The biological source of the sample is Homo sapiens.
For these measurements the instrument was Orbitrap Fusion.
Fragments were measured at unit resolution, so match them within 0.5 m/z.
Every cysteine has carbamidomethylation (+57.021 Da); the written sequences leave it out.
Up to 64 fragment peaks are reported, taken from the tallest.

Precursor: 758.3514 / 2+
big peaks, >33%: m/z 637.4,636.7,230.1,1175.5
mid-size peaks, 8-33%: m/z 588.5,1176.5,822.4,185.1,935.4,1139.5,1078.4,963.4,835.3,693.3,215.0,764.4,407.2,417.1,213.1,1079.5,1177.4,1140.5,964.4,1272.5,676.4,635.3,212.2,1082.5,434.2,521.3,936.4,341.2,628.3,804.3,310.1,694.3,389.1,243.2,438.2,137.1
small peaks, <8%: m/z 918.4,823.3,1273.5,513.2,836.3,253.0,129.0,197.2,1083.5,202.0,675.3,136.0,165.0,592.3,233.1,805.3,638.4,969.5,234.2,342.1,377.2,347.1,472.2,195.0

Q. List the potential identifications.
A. DNFGFIETANHDK[Label:13C(6)15N(2)]
Chance of being right: 99%
Runners-up: -

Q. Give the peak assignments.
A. y1-18 (137.1), a2 (202.0), b2-18 (212.2), b2-17 (213.1), b2 (230.1), y6^2 (347.1), b3 (377.2), y3-18 (389.1), y3 (407.2), b4-17 (417.1), b4 (434.2), y4 (521.3), y5 (592.3), y6-18 (675.3), b6-18 or y6-17 (676.4), y6 (693.3), b6 (694.3), y7-18 (804.3), y7 (822.4), y8-17 (918.4), y8 (935.4), y8 M+1 (936.4), y9 (1082.5), y9 M+1 (1083.5), y10 (1139.5), y10 M+1 (1140.5)

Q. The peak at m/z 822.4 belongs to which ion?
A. The ion observed at m/z 822.4 is y7. It represents the last 7 residues (ETANHDK), charge 1+.

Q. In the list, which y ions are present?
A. y3, y4, y5, y6, y7, y8, y9 and y10.